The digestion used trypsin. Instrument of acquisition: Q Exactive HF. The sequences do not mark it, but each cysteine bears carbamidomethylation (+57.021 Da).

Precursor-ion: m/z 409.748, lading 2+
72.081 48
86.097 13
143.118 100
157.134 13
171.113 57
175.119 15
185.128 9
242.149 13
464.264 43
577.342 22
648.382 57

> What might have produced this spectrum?
#1 AVAIAFAR (99%)

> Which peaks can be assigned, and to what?
a(2)+ 143.118 | b(2)+ 171.113 | y(6)+ 648.382 | imm(V) 72.081 | y(4)+ 464.264 | y(5)+ 577.342 | y(1)+ 175.119 | b(3)+ 242.149 | imm(L/I) 86.097 | internal AI-CO 157.134 | internal AI 185.128

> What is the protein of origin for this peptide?
NAD(P)-dependent dehydrogenase (DC432_13480, A0A2T7W5A8, Microbacterium testaceum), residues 70 to 77 (not unique: other genes encoding it, 5).